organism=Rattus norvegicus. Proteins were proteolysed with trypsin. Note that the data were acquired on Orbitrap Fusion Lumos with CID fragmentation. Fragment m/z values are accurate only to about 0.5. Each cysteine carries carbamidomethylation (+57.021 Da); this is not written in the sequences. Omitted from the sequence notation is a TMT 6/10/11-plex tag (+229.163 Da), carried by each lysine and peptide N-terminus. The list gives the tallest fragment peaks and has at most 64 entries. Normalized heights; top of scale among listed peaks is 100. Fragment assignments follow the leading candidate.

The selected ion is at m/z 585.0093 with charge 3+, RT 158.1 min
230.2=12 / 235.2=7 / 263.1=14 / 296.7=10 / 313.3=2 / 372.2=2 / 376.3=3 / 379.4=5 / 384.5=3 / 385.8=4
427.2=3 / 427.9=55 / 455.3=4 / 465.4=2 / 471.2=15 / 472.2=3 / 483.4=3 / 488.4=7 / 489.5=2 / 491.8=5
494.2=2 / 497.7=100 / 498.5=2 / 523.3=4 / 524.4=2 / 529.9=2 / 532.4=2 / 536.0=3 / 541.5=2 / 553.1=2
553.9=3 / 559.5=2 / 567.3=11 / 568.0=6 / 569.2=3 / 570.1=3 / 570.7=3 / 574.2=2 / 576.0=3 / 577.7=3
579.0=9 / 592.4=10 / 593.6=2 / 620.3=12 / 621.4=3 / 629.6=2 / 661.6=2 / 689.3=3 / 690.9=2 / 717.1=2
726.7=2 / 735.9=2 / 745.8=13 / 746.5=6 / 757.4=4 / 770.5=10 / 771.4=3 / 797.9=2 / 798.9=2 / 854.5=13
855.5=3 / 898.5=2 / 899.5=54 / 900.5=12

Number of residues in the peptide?
It has 11 residues.

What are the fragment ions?
y2 263.1, y3 620.3, y4 757.4, y5 854.5, y5++ 427.9, b2 372.2, b3 471.2, b5 770.5, b5++ 385.8, b6 899.5, b8++ 567.3, b9++ 745.8, b9+++ 497.7, prec-H2O+++ 579.0, b3 isotope 472.2, y3 isotope 621.4, b5 isotope 771.4, y5 isotope 855.5, b6 isotope 900.5

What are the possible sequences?
  AAVLWEPHKPF	confident

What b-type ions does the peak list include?
b2, b3, b5, b6, b8 and b9.

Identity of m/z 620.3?
m/z 620.3 is y3: the last 3 residues (KPF), charge 1+.